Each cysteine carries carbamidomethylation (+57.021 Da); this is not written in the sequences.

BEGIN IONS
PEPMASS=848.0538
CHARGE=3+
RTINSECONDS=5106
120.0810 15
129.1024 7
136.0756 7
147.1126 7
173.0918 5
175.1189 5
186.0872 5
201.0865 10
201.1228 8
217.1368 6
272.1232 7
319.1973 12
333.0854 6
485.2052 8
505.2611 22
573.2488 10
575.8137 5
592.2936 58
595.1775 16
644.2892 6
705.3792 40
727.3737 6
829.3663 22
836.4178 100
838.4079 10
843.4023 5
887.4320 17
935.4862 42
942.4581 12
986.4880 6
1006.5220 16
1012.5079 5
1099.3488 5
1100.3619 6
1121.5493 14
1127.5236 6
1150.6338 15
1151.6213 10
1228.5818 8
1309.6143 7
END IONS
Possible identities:
1) AEASDVANAIFDGCDAVMLSGETAK [almost certain, 99%]
Formula: C105H168N28O41S2 | Theoretical neutral mass: 2541.1363 Da | Precursor mass error: +1.3 ppm | Explained intensity: 74% | Cleavages seen: 15 of 24 | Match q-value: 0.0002 | Measured neutral mass: 2541.140 Da
Interpreted peaks: 836.4178 (y8); 592.2936 (y6); 935.4862 (y9); 705.3792 (y7); 829.3663 (b9); 505.2611 (y5); 1006.5220 (y10); 120.0810 (F immonium); 1121.5493 (y11); 942.4581 (b10); 319.1973 (y3); 201.0865 (b2); 573.2488 (b6); 201.1228 (y2-NH3); 129.1024 (y1-H2O); 272.1232 (b3); 147.1126 (y1); 333.0854 (internal DGC); 644.2892 (b7); 173.0918 (a2); 186.0872 (internal AN)

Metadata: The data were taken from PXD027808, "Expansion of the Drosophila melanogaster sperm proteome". Species sampled: Drosophila melanogaster. Proteomic analysis of sperm isolated from seminal vesicles of Drosophila melanogaster males to expand the sperm proteome. Sperm came from 7-day-old virgin and mated males, about 300 males pooled per replicate, with two biological replicates per condition planned. Conditions of this sample: strain: w1118; material: sperm from seminal vesicles; time: 7 days old; medium: cornmeal medium. Proteins were proteolysed with trypsin. What were the spectra measured on? Q Exactive.